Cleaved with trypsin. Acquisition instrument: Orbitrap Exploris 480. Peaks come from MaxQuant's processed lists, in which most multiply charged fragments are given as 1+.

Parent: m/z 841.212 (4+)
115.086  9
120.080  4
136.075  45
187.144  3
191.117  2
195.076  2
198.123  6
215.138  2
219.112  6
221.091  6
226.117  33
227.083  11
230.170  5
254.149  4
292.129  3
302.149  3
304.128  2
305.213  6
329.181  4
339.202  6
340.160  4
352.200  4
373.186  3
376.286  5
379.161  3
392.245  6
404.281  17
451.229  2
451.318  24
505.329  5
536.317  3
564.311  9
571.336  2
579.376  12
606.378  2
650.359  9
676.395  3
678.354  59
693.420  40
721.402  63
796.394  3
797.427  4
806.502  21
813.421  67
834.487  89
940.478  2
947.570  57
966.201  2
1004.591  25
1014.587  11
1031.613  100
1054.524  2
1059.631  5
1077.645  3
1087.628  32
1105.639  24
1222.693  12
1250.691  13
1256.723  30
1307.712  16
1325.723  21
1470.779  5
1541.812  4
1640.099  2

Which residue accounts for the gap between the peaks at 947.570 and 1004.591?
The gap equals 57.021 and corresponds to glycine (G), which has a residue mass of 57.021.

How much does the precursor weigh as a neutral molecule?
The value is 3360.819 Da, the product of (m/z − 1.00728) and 4.

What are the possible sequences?
- (tmtpro)-SITDLLGTYGYAFATINPQPQINQK(tmtpro), 99%

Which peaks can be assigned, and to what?
451.318 y1
579.376 y2
693.420 y3
806.502 y4
1031.613 y6
1256.723 y8
392.245 b1
505.329 b2
606.378 b3
721.402 b4
834.487 b5
947.570 b6
1004.591 b7
1105.639 b8
1325.723 b10
676.395 y3-NH3
1014.587 y6-NH3
1087.628 b8-H2O
1250.691 b9-H2O
1307.712 b10-H2O
1470.779 b11-H2O
1541.812 b12-H2O
1077.645 a8
187.144 IT-CO internal
191.117 AF-CO internal
198.123 PQ-CO internal
215.138 IT internal
219.112 AF internal
221.091 YG internal
226.117 PQ internal
292.129 GYA internal
329.181 TIN internal
339.202 PQI internal
340.160 NPQ internal
379.161 GTYG internal
451.229 PQPQ internal
564.311 PQPQI internal
678.354 PQPQIN internal
120.080 imm. F
136.075 imm. Y
305.213 intact tag

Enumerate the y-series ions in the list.
y1, y2, y3, y4, y6 and y8.

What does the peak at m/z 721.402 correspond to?
The signal at m/z 721.402 is annotated b4: the first 4 residues (SITD), charge 1+.

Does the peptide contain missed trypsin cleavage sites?
No missed cleavages.

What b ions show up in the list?
b1, b2, b3, b4, b5, b6, b7, b8 and b10.